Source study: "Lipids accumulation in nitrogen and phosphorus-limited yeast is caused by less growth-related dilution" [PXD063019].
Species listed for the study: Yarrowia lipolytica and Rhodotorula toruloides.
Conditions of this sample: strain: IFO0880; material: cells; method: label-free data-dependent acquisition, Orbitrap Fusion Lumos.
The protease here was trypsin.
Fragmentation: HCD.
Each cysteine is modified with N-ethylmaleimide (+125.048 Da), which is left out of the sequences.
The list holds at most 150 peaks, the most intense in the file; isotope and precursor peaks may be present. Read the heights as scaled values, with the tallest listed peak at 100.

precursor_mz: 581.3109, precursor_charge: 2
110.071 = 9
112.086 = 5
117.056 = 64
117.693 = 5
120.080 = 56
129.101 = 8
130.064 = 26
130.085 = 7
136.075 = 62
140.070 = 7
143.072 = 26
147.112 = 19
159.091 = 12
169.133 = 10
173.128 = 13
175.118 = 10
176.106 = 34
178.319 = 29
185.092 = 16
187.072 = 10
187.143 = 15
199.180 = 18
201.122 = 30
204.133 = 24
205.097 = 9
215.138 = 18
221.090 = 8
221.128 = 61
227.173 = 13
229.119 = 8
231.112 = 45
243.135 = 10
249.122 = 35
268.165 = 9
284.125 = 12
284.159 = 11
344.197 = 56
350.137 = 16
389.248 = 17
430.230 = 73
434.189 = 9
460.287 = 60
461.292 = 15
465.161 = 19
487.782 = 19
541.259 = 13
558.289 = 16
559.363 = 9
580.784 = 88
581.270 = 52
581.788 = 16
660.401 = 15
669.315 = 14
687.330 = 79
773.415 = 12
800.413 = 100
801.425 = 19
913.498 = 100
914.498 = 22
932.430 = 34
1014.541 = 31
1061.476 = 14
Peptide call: FTLLEQPEGK
ID confidence: confident
Also possible: -
PTMs: none; Mass error: -0.4 ppm; Bond coverage: 8 of 9; Observed mass: 1160.607 Da
Ions assigned:
mz,ion
147.112,y1
204.133,y2
430.230,y4
558.289,y5
687.330,y6
800.413,y7
913.498,y8
1014.541,y9
249.122,b2
129.101,y1-H2O
130.085,y1-NH3
541.259,y5-NH3
669.315,y6-H2O
231.112,b2-H2O
344.197,b3-H2O
221.128,a2
187.072,internal EG
187.143,internal TL-CO
199.180,internal LL-CO
215.138,internal TL
227.173,internal LL
243.135,internal LE
284.125,internal PEG
120.080,F immonium
914.498,y8 M+1